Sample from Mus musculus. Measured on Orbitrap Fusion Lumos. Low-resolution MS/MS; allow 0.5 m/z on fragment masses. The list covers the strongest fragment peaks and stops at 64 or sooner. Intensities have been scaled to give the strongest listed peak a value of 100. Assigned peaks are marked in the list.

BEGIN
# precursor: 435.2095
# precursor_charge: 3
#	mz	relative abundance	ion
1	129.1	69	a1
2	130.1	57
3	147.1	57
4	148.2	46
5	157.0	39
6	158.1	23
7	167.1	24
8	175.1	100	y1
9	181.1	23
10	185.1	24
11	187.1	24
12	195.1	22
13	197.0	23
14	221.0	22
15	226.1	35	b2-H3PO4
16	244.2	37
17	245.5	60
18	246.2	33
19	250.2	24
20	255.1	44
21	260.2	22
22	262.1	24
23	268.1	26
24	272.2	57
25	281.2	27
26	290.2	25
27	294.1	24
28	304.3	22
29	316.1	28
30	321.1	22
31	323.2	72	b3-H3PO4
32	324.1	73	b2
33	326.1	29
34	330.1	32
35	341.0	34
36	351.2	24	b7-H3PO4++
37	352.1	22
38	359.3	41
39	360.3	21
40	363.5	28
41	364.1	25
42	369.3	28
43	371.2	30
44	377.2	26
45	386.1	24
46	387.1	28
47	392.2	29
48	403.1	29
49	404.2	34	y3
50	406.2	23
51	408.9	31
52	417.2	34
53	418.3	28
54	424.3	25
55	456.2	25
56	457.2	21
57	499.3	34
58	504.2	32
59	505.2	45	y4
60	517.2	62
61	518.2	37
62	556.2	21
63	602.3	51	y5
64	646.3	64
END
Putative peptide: RS(+79.97)PPPSPTTQR, 0.90 / T(+79.97)IGK(+42.01)GFQGVM(+15.99)K, 0.10
PTMs: phosphorylation on S2 | Formula: C51H87N18O20P | Monoisotopic mass: 1302.6082 Da | Precursor error: -1.1 ppm | Cleavages seen: 5 of 10 | Measured neutral mass: 1302.607 Da